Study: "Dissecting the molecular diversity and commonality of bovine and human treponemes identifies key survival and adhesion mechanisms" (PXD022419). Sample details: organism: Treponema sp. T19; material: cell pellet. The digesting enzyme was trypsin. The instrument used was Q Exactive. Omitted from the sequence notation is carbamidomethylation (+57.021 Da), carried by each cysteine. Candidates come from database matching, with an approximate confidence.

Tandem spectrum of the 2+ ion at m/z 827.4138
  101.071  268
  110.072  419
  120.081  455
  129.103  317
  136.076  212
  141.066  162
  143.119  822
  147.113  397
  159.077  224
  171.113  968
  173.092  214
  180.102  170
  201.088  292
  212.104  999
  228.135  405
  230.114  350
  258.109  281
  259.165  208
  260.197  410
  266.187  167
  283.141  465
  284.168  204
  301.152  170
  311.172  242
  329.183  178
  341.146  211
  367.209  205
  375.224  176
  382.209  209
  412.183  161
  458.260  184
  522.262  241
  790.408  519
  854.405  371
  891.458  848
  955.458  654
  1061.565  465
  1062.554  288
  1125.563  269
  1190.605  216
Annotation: y1 (147.11); y2 (260.20); y3 (375.22); y4 (522.26); y7 (854.41); y8 (955.46); y10 (1125.56); b2 (171.11); b3 (228.14); b4 (329.18); y1-H2O (129.10); y4-CH4SO (458.26); y7-CH4SO (790.41); y8-CH4SO (891.46); y10-CH4SO (1061.57); y11-CH4SO (1190.61); b4-H2O (311.17); b5-H2O (382.21); a2 (143.12); GT-H2O internal (141.07); GT internal (159.08); TA internal (173.09); AE internal (201.09); AGT-H2O internal (212.10); AGT internal (230.11); AEG internal (258.11); AGTA internal (301.15); Imm-Q (101.07); Imm-F (120.08)
Possible peptides:
1) VAGTAEGITGFQM[+15.9949]DIK, 99%
PTMs: oxidation on M13; Elemental formula: C71H116N18O25S; Bonds covered: 10 of 15; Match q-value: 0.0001; From protein: Polyribonucleotide nucleotidyltransferase (pnp, A0AA87NT67); Position in protein: 493-508; Precursor neutral mass: 1652.813 Da